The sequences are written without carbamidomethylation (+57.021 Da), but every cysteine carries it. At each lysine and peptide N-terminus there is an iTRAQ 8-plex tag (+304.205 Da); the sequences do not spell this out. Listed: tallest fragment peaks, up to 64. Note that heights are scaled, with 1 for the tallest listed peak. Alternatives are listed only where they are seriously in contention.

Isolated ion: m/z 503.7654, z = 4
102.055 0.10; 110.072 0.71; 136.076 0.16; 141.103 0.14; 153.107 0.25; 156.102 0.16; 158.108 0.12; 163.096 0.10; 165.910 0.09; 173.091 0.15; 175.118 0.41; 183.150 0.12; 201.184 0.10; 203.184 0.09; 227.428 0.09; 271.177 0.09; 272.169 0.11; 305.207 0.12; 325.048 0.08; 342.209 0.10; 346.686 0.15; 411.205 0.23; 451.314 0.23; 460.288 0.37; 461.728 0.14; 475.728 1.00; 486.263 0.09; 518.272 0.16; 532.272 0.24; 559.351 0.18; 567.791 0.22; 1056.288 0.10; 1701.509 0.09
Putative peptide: YSHEEIAM(+15.99)ATVTALR, 99%
Monoisotopic mass: 2011.0351 Da; Intensity explained: 63%; Protein match: Fructose-bisphosphate aldolase (ALDOA, A0A8C2S6R2); Residues: 325-339; Protein's organism: Capra hircus; Measured neutral mass: 2011.032 Da; Order taken from the database: Y1-H3, M8-T10, T12-L14
Matched peaks: imm. E = 102.055, imm. H = 110.072, imm. Y = 136.076, int. AT = 173.091, y1 = 175.118, y2-NH3 = 271.177, y3-NH3 = 342.209, b3^2+ = 346.686, b4^2+ = 411.205, y4 = 460.288, b5^2+ = 475.728, b6^2+ = 532.272, y5 = 559.351, b7^2+ = 567.791

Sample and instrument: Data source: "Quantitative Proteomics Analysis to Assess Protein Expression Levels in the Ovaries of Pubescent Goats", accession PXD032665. Organism of origin: Capra hircus. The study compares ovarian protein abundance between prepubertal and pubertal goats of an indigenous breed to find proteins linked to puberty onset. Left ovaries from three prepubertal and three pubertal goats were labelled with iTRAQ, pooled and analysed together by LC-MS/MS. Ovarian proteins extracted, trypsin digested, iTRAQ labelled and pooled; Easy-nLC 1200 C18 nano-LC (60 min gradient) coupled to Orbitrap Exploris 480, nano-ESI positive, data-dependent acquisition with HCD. The sample: strain: Anhui white goat; material: ovary; itraq mix: prepubertal and pubertal ovaries. The digesting enzyme was trypsin.